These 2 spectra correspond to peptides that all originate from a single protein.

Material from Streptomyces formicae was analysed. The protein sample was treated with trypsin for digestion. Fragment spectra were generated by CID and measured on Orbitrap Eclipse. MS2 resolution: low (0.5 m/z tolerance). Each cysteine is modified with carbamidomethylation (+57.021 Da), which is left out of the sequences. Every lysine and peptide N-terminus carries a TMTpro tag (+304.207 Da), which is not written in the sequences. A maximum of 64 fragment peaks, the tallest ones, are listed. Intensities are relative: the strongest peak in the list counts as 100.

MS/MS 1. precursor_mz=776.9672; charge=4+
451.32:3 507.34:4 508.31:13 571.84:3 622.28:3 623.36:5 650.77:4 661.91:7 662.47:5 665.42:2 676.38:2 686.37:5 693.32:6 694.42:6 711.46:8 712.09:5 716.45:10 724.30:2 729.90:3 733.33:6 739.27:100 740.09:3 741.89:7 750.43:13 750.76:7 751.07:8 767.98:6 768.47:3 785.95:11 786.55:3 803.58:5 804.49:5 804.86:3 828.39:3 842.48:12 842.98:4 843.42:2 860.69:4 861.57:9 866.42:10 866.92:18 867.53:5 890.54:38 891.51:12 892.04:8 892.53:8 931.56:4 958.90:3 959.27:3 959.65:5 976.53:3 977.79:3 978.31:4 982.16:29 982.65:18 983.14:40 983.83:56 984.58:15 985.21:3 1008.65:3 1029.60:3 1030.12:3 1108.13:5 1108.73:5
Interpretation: KFEETGAQALVKPVADGK
Reliability: 0.99
Matched peaks: 451.32 y1, 508.31 y2, 623.36 y3, 694.42 y4, 739.27 b12^3, 750.43 b8^2, 785.95 b9^2, 803.58 y10^2, 842.48 b10^2, 890.54 y6, 891.51 y6 iso1, 892.04 b11^2, 982.16 y14^2

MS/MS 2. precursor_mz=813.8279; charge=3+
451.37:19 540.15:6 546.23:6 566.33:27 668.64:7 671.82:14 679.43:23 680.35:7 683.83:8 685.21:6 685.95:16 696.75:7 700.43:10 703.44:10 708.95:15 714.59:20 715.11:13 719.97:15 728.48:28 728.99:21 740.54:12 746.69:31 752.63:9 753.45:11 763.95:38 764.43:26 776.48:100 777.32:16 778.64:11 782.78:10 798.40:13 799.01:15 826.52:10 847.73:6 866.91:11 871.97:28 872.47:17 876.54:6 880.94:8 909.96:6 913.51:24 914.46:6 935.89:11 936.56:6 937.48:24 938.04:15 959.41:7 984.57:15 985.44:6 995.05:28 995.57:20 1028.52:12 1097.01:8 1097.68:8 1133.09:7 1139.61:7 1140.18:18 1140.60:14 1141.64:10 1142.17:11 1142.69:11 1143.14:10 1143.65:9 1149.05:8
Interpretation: VKLEYTIASFLDK
Reliability: 0.99
Matched peaks: 451.37 y1, 566.33 y2, 671.82 b6^2, 679.43 y3, 680.35 y3 iso1, 728.48 b7^2, 763.95 b8^2, 826.52 y4, 880.94 b10^2, 913.51 y5, 914.46 y5 iso1, 937.48 b11^2, 984.57 y6, 985.44 y6 iso1, 995.05 b12^2, 1097.68 y7

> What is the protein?
Putative membrane protein (KY5_3706c, A0A291QB78).

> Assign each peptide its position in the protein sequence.
KFEETGAQALVKPVADGK (90-107), VKLEYTIASFLDK (108-120).

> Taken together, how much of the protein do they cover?
31 of 242 residues, which is 13%.